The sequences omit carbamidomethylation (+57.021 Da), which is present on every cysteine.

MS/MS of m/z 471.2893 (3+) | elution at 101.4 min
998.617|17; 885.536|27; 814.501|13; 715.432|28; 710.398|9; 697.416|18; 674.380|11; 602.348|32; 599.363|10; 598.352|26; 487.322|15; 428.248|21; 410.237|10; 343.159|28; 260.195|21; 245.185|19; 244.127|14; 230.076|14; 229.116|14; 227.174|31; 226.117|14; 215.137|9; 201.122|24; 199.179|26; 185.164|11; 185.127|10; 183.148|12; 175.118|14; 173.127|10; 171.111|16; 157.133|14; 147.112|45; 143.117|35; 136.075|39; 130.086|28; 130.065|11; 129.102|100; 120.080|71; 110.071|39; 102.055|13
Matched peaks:
147.112 → y1
260.195 → y2
487.322 → y4
602.348 → y5
715.432 → y6
814.501 → y7
885.536 → y8
998.617 → y9
171.111 → b2
598.352 → b6
697.416 → b7
129.102 → y1-H2O
130.086 → y1-NH3
143.117 → a2
343.159 → internal IDN
428.248 → internal ADKL
Potential peptides:
#1 VADKLAVIDNLLK [0.99]
Mods: none; Formula: C64H114N16O19; Calculated monoisotopic mass: 1410.8446 Da; Precursor error: +1.0 ppm; Matched intensity: 51%; Measured neutral mass: 1410.846 Da; Residues the ladder does not order: V1-A2, D3-K4, N10-L11

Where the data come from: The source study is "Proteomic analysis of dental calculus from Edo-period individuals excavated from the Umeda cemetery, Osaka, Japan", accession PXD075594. Palaeoproteomic analysis of dental calculus from premodern commoners buried in an urban cemetery, used to identify dietary proteins and assess the accessibility of food items. Calculus from each individual was extracted separately, and EDTA and pellet fractions were analysed by LC-MS/MS alongside bone collagen stable isotope analysis. Experimental condition: organism: Homo sapiens; material: dental calculus (archaeological). The protease here was trypsin. Acquisition: HCD on Q Exactive Plus.